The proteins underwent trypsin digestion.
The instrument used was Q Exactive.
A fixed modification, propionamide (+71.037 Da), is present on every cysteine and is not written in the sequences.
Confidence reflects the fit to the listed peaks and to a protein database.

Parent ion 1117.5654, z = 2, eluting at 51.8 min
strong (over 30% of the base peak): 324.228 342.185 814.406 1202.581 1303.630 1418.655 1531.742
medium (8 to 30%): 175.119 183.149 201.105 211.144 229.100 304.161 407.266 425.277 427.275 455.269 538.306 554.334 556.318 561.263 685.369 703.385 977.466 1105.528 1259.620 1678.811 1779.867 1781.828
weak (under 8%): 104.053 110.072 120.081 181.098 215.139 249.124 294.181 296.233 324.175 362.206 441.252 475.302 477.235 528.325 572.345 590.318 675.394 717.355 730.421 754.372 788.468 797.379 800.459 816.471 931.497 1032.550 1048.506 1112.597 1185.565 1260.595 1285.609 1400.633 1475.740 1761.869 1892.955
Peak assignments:
175.12  y1+ +R
304.16  y2+ +E
561.26  y5+ +GAE
717.36  y7+ +GV
814.41  y8+ +P
977.47  y9+ +Y
1048.51  y10+ +A
1105.53  y11+ +G
1202.58  y12+ +P
1303.63  y13+ +T
1418.66  y14+ +D
1531.74  y15+ +I
1678.81  y16+ +F
1779.87  y17+ +T
1892.96  y18+ +I
229.10  b2+ +MP
342.19  b3+ +L
455.27  b4+ +I
556.32  b5+ +T
703.39  b6+ +F
816.47  b7+ +I
931.50  b8+ +D
1032.55  b9+ +T
797.38  y8-NH3+
1285.61  y13-H2O+
1400.63  y14-H2O+
324.18  b3-H2O+
538.31  b5-H2O+
685.37  b6-H2O+
201.11  a2+
427.28  a4+
528.33  a5+
675.39  a6+
183.15  int PL-CO
211.14  int PL
215.14  int IT
249.12  int TF
324.23  int PLI
362.21  int ITF
425.28  int PLIT
477.24  int TFID
572.35  int PLITF
104.05  imm(M)
120.08  imm(F)
Likeliest peptide: MPLITFIDTPGAYPGVGAEER (confidence 50%); else MPIITFIDTPGAYPGVGAEER (confidence 50%)
I/L variants: identical fragment masses.
Observed mass: 2233.116 Da